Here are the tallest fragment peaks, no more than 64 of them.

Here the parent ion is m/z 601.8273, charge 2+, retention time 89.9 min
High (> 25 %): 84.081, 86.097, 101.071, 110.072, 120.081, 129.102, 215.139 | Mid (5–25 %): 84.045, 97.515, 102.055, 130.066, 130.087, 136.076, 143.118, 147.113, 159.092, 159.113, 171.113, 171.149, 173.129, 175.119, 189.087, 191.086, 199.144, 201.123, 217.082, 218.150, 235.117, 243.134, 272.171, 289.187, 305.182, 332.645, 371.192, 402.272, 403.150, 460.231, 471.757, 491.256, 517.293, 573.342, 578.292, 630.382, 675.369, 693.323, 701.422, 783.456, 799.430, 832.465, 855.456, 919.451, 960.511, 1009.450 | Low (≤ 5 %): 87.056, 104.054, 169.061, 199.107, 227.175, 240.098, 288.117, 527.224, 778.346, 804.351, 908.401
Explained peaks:
84.05 → imm. E-H2O
84.08 → imm. K-NH3
86.10 → imm. L/I
101.07 → imm. Q
102.06 → imm. E
104.05 → imm. M
129.10 → y1-H2O
130.09 → y1-NH3
147.11 → y1
201.12 → y2-NH3
215.14 → a2
218.15 → y2
243.13 → b2
289.19 → y3
371.19 → b3
402.27 → y4
471.76 → y9-H2O^2
517.29 → y5
630.38 → y6
701.42 → y7
832.47 → y8
960.51 → y9
Plausible peptides: {"LEQMALDIAAK": "almost certain, 99%"}
Mods: none; Elemental formula: C52H91N13O17S; Error: +2.0 ppm; Backbone bonds with an ion: 9 of 10; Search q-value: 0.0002

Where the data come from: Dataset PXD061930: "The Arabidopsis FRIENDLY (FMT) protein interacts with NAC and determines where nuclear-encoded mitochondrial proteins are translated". The sample was obtained from Arabidopsis thaliana. Sample details: material: seedlings; time: 8 days growth, 6 h biotin labelling; medium: liquid medium; extract: streptavidin-purified biotinylated proteins, on-bead trypsin digest. Proteolysis was carried out with trypsin. Acquired on Q Exactive Plus.